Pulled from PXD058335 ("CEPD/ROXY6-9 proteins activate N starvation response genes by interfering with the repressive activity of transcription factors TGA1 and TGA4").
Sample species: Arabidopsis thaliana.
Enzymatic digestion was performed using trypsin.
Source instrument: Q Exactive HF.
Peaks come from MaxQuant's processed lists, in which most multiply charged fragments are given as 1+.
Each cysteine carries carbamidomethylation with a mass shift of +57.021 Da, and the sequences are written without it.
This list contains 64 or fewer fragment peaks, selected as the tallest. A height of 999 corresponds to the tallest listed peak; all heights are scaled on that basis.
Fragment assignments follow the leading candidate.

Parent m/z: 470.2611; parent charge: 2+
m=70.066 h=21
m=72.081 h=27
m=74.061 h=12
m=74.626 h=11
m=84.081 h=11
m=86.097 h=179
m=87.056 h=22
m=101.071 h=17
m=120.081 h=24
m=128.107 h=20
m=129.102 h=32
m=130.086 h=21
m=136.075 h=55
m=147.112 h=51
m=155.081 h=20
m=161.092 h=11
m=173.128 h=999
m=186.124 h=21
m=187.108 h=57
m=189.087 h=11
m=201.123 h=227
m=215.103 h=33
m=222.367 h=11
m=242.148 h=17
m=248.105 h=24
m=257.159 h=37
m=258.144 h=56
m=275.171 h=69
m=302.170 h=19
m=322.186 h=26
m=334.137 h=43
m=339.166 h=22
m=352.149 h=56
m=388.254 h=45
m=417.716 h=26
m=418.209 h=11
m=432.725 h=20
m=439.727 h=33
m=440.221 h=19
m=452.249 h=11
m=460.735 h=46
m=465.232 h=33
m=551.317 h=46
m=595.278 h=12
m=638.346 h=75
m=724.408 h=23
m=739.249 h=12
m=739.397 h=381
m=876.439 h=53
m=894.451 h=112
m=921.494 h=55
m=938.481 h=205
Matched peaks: 147.11 -> y1 +K, 275.17 -> y2 +Q, 388.25 -> y3 +L, 551.32 -> y4 +Y, 638.35 -> y5 +S, 739.40 -> y6 +T, 201.12 -> b2 +SI, 302.17 -> b3 +T, 129.10 -> y1-H2O, 130.09 -> y1-NH3, 257.16 -> y2-H2O, 258.14 -> y2-NH3, 173.13 -> a2, 161.09 -> int(TS-CO), 189.09 -> int(TS), 242.15 -> int(LQ), 334.14 -> int(TSY-H2O), 352.15 -> int(TSY), 465.23 -> int(ITSY), 74.06 -> imm(T), 84.08 -> imm(K-NH3), 86.10 -> imm(L/I), 101.07 -> imm(Q), 136.08 -> imm(Y)
Potential peptides:
#1 SITSYLQK, 99%
PTMs: none
Theoretical neutral mass: 938.5073 Da
Mass error: +0.4 ppm
Intensity explained: 72%
Bonds covered: 6 of 7
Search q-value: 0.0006
Precursor neutral mass: 938.508 Da
Residues whose order the peaks leave open: S1-I2